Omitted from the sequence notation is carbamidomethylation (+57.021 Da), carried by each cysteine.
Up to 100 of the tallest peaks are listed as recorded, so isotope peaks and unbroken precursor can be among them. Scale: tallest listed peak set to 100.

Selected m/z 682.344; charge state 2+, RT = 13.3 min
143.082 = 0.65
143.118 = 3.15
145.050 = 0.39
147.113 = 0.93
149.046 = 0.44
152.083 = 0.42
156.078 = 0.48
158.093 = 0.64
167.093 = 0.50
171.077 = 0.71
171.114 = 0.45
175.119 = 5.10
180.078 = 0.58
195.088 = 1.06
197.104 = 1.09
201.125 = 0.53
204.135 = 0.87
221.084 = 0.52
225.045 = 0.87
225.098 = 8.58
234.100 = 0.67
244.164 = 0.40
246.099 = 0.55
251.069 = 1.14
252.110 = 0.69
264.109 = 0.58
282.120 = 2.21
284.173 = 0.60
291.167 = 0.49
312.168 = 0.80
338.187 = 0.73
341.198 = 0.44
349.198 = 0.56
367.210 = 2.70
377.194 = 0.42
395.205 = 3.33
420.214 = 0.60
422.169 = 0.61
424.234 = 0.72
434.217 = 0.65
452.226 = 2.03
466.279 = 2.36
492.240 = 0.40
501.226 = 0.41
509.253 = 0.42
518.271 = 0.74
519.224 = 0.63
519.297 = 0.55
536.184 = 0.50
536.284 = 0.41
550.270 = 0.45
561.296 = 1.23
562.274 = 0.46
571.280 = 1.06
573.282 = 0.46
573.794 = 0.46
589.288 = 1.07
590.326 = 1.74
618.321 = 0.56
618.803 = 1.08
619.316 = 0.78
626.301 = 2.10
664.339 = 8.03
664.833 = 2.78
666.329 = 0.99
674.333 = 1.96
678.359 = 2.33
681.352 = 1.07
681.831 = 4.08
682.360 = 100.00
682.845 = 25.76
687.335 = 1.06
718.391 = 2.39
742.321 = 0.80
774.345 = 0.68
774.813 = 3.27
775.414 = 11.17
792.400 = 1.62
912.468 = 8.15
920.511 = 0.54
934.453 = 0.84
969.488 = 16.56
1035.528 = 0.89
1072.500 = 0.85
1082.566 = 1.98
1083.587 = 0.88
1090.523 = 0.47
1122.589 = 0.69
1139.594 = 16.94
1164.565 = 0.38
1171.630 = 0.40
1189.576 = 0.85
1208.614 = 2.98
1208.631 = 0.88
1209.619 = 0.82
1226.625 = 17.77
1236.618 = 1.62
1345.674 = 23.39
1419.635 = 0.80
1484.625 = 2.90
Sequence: HSGIGHGQASSAVR
How sure: near certain
Modified residues: none | Chemical formula: C55H90N22O19 | Calculated mass: 1362.6753 Da | Share of listed intensity explained: 36% | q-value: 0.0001 | Species: Homo sapiens
Peak labels: {"175.12": "y1", "590.33": "y6", "718.39": "y7", "775.41": "y8", "912.47": "y9", "969.49": "y10", "1082.57": "y11", "1139.59": "y12", "1226.63": "y13", "225.10": "b2", "282.12": "b3", "395.21": "b4", "452.23": "b5", "589.29": "b6", "1189.58": "b13", "158.09": "y1-NH3", "561.30": "y12-H2O++", "1208.61": "y13-H2O", "264.11": "b3-H2O", "377.19": "b4-H2O", "434.22": "b5-H2O", "571.28": "b6-H2O", "501.23": "b11-H2O++", "1072.50": "b12-H2O", "197.10": "a2", "367.21": "a4", "424.23": "a5", "143.12": "GI-CO internal", "167.09": "GH-CO internal", "171.11": "GI internal", "195.09": "GH internal", "252.11": "GHG internal", "1209.62": "y13-H2O iso1"}

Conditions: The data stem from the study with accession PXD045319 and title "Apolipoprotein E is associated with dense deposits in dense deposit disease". The sample originates from Homo sapiens. Sample details: material: laser-microdissected glomeruli (FFPE kidney biopsy); clinical group: dense deposit disease. Cleavage enzyme: trypsin.